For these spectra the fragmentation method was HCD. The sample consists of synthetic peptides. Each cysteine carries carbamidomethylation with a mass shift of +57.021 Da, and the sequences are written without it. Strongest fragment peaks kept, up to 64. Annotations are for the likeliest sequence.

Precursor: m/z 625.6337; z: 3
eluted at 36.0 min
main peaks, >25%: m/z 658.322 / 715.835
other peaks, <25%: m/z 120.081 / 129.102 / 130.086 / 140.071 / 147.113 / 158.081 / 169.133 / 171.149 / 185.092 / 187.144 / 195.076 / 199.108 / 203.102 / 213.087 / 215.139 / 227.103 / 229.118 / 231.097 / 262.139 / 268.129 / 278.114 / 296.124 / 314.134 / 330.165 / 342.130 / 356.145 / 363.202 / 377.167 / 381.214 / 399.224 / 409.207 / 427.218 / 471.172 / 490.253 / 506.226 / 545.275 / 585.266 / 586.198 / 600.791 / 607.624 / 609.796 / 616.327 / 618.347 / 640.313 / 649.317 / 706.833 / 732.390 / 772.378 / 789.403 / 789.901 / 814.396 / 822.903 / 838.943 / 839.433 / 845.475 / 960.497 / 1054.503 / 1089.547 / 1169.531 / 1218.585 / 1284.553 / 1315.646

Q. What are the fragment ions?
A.
129.102  y1-H2O
130.086  y1-NH3
147.113  y1
187.144  internal TI-CO
199.108  internal PE-CO
203.102  a2
213.087  b2-H2O
215.139  internal TI
227.103  internal PE
229.118  internal ID
231.097  b2
262.139  y2
314.134  b3-H2O
330.165  internal TID
342.130  internal DPE
356.145  internal PEE
377.167  y3
427.218  b4-H2O
471.172  internal DPEE
490.253  y4
545.275  y9++
600.791  y10-H2O++
609.796  y10++
618.347  y5
649.317  y11-H2O++
658.322  y11++
706.833  y12-H2O++
715.835  y12++
732.390  y6
772.378  y13++
814.396  y14-NH3++
822.903  y14++
845.475  y7
960.497  y8
1089.547  y9
1218.585  y10
1315.646  y11

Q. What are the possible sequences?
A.
  ETTIDPEEDLNKLDDK (prob. 99%)

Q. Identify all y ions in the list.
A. y1, y2, y3, y4, y5, y6, y7, y8, y9, y10, y11, y12, y13 and y14.

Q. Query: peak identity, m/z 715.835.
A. The ion at m/z 715.835 is y12++, corresponding to the last 12 residues (DPEEDLNKLDDK), charge 2+.

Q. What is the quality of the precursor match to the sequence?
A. The calculated value is m/z 625.6337, and the resulting error is 0.0 ppm.

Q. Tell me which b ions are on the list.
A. b2.